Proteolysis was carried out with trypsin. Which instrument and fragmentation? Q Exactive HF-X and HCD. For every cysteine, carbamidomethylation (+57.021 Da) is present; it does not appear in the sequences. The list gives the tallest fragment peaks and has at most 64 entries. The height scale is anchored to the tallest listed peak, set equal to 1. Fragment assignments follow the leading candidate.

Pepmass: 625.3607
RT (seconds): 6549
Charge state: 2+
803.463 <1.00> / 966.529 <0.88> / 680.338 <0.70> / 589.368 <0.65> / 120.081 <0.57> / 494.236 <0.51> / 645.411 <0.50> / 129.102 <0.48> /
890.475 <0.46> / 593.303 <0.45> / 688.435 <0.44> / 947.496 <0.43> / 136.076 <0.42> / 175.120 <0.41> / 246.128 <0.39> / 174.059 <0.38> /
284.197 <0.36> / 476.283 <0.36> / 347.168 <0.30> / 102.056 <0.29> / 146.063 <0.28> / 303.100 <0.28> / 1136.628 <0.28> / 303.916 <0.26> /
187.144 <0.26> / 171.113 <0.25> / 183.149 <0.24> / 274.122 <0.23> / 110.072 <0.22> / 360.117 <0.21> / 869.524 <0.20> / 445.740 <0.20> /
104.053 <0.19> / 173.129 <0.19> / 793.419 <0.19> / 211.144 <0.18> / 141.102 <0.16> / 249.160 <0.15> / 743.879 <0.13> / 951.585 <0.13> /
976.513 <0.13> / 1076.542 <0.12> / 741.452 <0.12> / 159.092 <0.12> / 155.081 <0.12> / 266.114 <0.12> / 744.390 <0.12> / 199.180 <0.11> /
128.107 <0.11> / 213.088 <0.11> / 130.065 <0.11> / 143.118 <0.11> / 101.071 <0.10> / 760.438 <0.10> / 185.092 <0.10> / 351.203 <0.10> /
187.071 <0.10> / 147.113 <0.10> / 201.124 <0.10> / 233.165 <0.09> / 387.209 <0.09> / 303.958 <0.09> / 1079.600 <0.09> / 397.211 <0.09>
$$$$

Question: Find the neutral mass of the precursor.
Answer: In daltons, 1248.707, from (m/z − 1.00728) × 2.

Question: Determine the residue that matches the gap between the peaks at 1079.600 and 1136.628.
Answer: The match is glycine (G): gap 57.028, residue mass 57.021.

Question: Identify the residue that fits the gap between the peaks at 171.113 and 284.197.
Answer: Here the gap is 113.084, a match for leucine or isoleucine (L/I) with its residue mass of 113.084.

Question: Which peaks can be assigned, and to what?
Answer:
136.076,Imm-Y
143.118,a2+
171.113,b2+
175.120,y1+
284.197,b3+
476.283,y4+
589.368,y5+
688.435,y6+
803.463,y7+
966.529,y8+
1079.600,y9+
1136.628,y10+

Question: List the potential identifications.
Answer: LGLYDVISTLR
Certainty: very strong, 99%

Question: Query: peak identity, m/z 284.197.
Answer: The ion observed at m/z 284.197 is b3+. It represents the first 3 residues (LGL), charge 1+.

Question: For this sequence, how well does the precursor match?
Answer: The error is -0.8 ppm relative to the theoretical m/z of 625.3612.